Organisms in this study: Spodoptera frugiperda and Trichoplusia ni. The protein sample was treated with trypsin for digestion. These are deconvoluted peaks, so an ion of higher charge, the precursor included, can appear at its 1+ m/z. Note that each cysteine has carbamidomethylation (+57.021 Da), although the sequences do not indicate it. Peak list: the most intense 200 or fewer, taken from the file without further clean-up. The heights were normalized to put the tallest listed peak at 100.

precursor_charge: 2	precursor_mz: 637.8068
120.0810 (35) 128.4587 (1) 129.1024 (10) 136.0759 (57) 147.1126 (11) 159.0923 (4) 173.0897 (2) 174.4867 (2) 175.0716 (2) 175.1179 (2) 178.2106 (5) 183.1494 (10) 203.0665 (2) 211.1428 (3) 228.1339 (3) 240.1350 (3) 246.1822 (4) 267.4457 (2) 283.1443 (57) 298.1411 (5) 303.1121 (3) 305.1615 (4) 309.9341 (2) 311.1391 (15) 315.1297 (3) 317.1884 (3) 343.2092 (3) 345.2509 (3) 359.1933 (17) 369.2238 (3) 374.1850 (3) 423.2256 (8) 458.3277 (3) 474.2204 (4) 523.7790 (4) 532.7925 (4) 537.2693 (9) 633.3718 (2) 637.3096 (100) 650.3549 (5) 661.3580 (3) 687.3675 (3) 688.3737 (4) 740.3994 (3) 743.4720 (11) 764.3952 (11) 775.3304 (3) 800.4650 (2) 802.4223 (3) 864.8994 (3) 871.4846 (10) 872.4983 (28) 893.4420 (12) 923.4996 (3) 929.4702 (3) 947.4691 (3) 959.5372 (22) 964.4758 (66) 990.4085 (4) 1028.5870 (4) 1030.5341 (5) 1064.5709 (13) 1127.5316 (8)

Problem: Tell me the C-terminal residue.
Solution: The residue is lysine (K).

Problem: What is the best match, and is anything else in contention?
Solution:
  FYAENLNFEK (0.99)

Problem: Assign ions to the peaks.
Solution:
  964.4758 y8
  283.1443 a2
  136.0759 Imm-Y
  120.0810 Imm-F
  311.1391 b2
  893.4420 y7
  147.1126 y1
  764.3952 y6
  129.1024 y1-H2O
  537.2693 y4
  423.2256 y3
  1127.5316 y9
  650.3549 y5
  474.2204 y8-NH3++
  315.1297 internal AEN
  228.1339 internal NL
  374.1850 y6-NH3++

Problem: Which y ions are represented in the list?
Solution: y1, y3, y4, y5, y6, y7, y8 and y9.

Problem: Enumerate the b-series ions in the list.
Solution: b2.

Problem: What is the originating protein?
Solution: Epoxide hydrolase (LOC113501469, A0A7E5WDC0, Trichoplusia ni), residues 371 to 380.

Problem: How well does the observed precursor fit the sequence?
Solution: The expected m/z is 637.8062, making the error +0.9 ppm.